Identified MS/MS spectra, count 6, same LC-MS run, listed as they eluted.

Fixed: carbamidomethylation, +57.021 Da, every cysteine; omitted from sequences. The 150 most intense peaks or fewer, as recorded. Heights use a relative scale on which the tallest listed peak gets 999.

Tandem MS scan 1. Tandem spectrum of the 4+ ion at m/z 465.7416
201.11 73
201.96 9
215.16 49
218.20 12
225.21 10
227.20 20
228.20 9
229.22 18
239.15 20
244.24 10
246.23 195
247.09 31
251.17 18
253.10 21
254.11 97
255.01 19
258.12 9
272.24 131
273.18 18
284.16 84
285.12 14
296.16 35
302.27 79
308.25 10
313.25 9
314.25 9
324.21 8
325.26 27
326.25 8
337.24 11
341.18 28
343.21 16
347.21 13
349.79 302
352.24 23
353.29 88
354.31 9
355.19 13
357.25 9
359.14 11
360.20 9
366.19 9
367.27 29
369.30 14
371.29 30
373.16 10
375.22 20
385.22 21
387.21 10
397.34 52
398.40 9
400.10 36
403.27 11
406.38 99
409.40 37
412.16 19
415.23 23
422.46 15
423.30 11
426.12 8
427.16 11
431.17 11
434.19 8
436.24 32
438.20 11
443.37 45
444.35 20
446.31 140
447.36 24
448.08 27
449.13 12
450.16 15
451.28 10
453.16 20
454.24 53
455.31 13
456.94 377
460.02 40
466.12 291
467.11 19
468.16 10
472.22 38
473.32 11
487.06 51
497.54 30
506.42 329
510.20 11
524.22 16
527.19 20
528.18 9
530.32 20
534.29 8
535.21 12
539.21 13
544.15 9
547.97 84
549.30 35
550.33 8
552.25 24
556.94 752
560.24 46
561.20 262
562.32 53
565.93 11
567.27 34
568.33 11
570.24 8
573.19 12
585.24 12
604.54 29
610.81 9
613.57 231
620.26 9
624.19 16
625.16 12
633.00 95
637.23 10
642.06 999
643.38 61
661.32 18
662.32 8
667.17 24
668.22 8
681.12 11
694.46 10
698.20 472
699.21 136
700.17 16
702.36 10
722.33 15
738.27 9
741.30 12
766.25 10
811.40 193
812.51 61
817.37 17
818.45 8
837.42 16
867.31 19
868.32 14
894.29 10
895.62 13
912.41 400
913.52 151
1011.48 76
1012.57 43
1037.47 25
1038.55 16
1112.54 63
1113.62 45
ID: RIAADDVFSSHMAVAAAK
Confidence: 0.99
Peak assignments:
443.37: y9^2+
560.24: y11^2+
341.18: b3
527.19: b5
642.06: b6
201.11: y2-17
272.24: y3-17
643.38: y7-18
528.18: b5 isotope

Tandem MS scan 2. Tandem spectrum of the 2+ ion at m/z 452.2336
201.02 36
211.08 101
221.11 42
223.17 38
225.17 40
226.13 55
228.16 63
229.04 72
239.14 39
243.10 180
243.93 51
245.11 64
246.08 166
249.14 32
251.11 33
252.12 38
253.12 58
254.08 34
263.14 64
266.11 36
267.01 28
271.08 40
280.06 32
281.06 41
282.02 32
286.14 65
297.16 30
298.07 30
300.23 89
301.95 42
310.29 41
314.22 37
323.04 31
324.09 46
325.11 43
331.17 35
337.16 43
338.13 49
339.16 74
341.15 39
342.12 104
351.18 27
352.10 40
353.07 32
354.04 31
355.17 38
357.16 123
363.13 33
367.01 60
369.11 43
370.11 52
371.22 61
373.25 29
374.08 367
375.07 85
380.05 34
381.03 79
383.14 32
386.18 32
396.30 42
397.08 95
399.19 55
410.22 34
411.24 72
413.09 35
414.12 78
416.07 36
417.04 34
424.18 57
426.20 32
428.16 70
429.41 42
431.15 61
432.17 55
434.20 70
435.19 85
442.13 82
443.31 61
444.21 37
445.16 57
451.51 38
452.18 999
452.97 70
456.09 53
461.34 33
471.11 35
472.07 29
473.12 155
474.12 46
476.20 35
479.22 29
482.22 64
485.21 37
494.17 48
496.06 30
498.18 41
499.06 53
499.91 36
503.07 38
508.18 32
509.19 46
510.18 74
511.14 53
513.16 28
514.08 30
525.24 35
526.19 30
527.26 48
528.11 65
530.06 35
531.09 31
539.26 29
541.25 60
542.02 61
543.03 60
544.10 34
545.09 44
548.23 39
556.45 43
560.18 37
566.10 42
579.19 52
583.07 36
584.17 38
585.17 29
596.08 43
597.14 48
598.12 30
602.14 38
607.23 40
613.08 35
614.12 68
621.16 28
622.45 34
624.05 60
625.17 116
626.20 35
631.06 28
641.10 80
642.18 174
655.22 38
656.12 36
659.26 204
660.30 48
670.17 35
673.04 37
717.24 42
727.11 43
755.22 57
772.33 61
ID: MNQVEGIL
Confidence: 0.98
Peak assignments:
245.11: y2
431.15: y4
246.08: b2
374.08: b3
473.12: b4
602.14: b5
659.26: b6
229.04: b2-17
357.16: b3-17
375.07: b3 isotope
474.12: b4 isotope
660.30: b6 isotope

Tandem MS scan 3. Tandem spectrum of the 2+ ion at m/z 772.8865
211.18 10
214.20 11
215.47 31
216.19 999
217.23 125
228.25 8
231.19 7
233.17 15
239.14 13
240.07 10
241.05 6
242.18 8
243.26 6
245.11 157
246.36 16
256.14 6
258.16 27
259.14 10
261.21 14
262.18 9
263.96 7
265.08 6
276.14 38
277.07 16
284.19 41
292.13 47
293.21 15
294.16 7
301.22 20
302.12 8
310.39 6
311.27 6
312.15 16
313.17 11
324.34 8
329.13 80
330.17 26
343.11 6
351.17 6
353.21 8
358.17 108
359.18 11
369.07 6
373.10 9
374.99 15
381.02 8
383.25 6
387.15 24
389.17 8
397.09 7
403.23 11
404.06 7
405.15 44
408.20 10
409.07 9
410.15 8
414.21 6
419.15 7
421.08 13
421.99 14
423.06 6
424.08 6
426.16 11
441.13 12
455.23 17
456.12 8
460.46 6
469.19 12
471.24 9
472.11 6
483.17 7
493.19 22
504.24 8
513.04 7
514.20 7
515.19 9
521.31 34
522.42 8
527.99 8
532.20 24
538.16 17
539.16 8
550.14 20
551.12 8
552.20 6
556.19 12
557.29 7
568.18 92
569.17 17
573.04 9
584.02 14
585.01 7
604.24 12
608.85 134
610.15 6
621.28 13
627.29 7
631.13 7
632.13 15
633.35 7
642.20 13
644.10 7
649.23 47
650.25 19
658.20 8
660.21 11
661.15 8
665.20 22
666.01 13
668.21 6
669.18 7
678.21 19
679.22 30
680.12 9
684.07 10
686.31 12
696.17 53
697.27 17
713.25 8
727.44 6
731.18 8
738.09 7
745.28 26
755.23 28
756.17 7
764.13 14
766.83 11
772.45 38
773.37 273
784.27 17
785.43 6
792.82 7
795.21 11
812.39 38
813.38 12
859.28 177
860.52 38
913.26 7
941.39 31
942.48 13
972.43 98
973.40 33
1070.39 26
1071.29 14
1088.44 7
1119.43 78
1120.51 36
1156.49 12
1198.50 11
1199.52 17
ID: TNIPFIYQYEEK
Confidence: 0.99
Peak assignments:
276.14: y2
405.15: y3
568.18: y4
696.17: y5
859.28: y6
972.43: y7
1119.43: y8
608.85: y9^2+
665.20: y10^2+
216.19: b2
329.13: b3
258.16: y2-18
387.15: y3-18
550.14: y4-18
679.22: y5-17
301.22: a3
551.12: y4-18 isotope
569.17: y4 isotope
680.12: y5-17 isotope
697.27: y5 isotope
973.40: y7 isotope
1120.51: y8 isotope

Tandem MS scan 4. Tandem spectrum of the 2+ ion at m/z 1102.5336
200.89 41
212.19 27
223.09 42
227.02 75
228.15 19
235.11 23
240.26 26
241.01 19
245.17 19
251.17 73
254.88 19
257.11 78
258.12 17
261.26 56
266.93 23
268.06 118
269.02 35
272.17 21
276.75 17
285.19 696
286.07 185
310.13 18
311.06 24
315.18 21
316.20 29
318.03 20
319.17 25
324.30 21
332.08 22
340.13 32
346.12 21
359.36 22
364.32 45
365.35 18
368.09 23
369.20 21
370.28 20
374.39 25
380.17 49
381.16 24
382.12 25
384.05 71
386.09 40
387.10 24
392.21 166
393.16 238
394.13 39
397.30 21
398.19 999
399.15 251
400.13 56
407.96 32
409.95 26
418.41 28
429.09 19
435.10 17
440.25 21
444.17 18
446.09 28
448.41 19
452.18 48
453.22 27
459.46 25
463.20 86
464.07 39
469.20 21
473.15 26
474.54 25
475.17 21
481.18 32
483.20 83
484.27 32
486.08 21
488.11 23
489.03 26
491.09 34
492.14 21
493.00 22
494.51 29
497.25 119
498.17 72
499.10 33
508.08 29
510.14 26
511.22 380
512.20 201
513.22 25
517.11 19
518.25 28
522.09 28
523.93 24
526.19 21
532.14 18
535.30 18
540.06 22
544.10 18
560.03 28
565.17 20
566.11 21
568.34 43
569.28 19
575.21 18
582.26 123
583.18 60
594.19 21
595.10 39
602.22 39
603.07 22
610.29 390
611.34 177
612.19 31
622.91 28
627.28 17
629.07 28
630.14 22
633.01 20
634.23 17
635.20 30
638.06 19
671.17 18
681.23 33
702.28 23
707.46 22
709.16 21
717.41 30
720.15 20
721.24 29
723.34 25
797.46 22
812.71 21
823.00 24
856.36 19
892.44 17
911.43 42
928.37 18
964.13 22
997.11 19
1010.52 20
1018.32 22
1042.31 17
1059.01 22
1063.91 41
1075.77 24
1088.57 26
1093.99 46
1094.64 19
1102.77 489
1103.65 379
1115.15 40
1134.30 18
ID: FHLLVPYGYGNAYSNDAFR
Confidence: 0.90
Peak assignments:
393.16: y3
285.19: b2
398.19: b3
511.22: b4
610.29: b5
707.46: b6
268.06: b2-17
380.17: b3-18
257.11: a2
483.20: a4
582.26: a5
394.13: y3 isotope
399.15: b3 isotope
611.34: b5 isotope

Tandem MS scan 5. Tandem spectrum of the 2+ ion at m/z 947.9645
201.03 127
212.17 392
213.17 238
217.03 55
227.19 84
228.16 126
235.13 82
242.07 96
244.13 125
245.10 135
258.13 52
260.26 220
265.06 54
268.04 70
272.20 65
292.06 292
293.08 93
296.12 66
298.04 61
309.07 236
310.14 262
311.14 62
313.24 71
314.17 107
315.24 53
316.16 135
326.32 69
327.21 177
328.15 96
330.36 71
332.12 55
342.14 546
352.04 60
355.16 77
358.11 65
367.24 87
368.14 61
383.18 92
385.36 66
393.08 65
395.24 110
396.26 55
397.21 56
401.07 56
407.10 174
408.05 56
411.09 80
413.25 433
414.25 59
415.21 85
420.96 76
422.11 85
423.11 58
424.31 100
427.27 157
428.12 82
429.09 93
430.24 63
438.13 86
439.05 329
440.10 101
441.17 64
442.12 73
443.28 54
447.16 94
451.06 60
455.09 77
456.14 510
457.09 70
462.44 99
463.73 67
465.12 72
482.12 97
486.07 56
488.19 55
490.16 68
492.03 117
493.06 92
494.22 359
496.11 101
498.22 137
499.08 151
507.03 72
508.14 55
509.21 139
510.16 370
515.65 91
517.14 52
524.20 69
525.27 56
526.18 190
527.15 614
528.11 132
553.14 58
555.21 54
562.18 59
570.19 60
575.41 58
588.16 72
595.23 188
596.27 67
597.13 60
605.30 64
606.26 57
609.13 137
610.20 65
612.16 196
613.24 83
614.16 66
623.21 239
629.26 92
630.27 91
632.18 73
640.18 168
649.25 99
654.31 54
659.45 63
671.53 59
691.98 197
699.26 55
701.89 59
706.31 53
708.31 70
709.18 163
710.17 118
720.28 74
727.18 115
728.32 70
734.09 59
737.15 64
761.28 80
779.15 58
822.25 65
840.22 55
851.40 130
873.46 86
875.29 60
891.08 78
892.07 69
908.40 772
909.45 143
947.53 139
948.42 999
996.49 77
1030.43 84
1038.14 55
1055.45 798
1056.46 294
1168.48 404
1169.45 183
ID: NPDEALSLFGNQDSFLK
Confidence: 0.99
Peak assignments:
260.26: y2
494.22: y4
851.40: y7
908.40: y8
1055.45: y9
1168.48: y10
891.08: y16^2+
212.17: b2
327.21: b3
456.14: b4
527.15: b5
640.18: b6
309.07: b3-18
310.14: b3-17
438.13: b4-18
439.05: b4-17
509.21: b5-18
510.16: b5-17
623.21: b6-17
699.26: a7
440.10: b4-17 isotope
457.09: b4 isotope
528.11: b5 isotope
909.45: y8 isotope
1056.46: y9 isotope
1169.45: y10 isotope

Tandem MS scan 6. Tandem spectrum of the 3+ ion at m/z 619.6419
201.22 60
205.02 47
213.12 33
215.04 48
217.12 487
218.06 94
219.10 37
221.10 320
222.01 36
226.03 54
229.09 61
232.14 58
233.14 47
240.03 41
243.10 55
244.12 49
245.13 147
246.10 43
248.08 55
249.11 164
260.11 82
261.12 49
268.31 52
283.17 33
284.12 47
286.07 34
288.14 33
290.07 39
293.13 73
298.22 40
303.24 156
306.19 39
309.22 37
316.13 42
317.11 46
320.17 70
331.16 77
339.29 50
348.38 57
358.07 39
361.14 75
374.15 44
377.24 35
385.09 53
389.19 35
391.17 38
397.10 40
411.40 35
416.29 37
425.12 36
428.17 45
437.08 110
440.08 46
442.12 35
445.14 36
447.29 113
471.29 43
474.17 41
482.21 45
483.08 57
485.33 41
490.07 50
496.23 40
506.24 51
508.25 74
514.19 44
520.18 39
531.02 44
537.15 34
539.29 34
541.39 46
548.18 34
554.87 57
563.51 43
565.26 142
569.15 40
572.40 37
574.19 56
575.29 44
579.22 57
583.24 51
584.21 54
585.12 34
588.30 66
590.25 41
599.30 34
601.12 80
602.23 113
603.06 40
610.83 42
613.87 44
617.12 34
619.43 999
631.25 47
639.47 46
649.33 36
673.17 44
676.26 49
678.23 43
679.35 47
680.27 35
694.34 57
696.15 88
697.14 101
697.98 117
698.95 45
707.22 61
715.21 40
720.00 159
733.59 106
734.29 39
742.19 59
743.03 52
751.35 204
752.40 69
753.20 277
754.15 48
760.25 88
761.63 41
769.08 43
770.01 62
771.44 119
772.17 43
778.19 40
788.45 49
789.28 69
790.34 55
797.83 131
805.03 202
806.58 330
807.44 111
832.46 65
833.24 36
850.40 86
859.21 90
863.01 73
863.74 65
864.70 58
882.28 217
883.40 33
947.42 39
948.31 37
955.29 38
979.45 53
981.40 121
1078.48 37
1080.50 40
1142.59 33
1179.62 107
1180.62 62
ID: TFAVCVTMDMLGLDKR
Confidence: 0.99
Peak assignments:
303.24: y2
588.30: y5
832.46: y7
947.42: y8
1078.48: y9
1179.62: y10
720.00: y12^2+
805.03: y14^2+
249.11: b2
320.17: b3
678.23: b6
221.10: a2
613.87: prec-18^3+
1180.62: y10 isotope

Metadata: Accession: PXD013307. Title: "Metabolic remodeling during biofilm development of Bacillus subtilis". Species: Bacillus subtilis subsp. subtilis NCIB 3610 = ATCC 6051 = DSM 10. Sample conditions: strain: NCIB 3610; material: pellicle biofilm cells; time: 32 h. The peptides result from digestion with trypsin. Fragmentation type: HCD. Fragments were measured at unit resolution, so match them within 0.5 m/z.